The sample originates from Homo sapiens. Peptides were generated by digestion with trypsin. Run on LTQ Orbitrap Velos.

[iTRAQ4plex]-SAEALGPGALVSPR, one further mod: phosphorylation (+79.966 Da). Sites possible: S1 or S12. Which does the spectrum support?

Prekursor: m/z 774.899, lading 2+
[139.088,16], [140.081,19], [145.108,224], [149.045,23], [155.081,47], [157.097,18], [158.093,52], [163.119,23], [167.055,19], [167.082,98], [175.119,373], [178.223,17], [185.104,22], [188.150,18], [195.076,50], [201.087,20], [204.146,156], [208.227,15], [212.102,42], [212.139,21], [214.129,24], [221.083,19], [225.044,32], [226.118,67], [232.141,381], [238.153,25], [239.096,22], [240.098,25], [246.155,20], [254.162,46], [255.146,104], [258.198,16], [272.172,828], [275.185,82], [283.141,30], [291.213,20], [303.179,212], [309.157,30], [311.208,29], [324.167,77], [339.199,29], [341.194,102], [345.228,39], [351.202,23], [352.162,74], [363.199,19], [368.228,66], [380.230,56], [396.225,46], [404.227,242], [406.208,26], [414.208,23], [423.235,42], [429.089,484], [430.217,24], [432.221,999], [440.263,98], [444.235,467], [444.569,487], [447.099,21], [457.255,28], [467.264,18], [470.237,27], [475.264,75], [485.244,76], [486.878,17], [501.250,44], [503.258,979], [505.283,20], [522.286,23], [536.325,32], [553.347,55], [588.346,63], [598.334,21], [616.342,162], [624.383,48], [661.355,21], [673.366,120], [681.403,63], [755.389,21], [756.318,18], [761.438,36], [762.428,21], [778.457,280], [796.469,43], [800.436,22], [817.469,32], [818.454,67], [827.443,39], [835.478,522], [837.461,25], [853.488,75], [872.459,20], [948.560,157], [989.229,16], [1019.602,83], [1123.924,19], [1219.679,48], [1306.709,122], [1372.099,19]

Compatible with b1+ at 232.141, b3+ at 432.221 and b4+ at 503.258: S12. Not compatible: S1. The modification resides on S12; written in full, [iTRAQ4plex]-SAEALGPGALVS[Phospho]PR.

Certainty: 99%
Identified fragments:
- 145.108: intact tag
- 155.081: int GP
- 158.093: y1-NH3+
- 175.119: y1+
- 201.087: int AE
- 204.146: a1+
- 212.102: int GPG
- 226.118: int PGA
- 232.141: b1+
- 254.162: y2-H2O+
- 255.146: y2-NH3+
- 272.172: y2+
- 275.185: a2+
- 283.141: int GPGA
- 303.179: b2+
- 339.199: int ALGP
- 341.194: y3-H3PO4+
- 404.227: a3+
- 414.208: b3-H2O+
- 432.221: b3+
- 440.263: y4-H3PO4+
- 475.264: a4+
- 485.244: b4-H2O+
- 503.258: b4+
- 553.347: y5-H3PO4+
- 588.346: a5+
- 598.334: b5-H2O+
- 616.342: b5+
- 624.383: y6-H3PO4+
- 673.366: b6+
- 681.403: y7-H3PO4+
- 778.457: y8-H3PO4+
- 827.443: b8+
- 835.478: y9-H3PO4+
- 948.560: y10-H3PO4+
- 1019.602: y11-H3PO4+
- 1219.679: y13-H3PO4+